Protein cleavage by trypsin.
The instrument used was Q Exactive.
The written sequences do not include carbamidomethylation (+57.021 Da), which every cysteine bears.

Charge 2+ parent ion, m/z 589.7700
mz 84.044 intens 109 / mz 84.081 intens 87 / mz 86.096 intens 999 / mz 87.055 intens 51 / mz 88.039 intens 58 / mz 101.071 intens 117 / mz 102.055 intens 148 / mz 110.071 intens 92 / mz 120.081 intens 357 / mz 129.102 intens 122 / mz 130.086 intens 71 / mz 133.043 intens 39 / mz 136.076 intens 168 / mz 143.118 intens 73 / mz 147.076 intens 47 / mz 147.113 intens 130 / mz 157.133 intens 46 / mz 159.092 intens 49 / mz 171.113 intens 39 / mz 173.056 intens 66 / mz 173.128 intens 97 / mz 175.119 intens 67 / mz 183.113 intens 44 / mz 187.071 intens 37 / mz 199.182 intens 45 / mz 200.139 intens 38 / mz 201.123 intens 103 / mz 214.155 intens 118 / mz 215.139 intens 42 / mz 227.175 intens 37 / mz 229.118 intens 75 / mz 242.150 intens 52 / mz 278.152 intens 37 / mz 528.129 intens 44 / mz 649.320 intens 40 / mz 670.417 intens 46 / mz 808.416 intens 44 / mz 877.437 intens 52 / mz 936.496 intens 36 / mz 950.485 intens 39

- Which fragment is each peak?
  y1 +K = 147.113, y2 +M = 278.152, y5 +EEL = 649.320, y7 +DL = 877.437, b2 +DG = 173.056, y1-H2O = 129.102, y1-NH3 = 130.086, a1 = 88.039, imm E-H2O = 84.044, imm K-NH3 = 84.081, imm L/I = 86.096, imm E = 102.055

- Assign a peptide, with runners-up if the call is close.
  DGEDLEELMK, probability 90%

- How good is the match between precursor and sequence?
  The calculated m/z comes out at 589.7659, for an error of +6.9 ppm.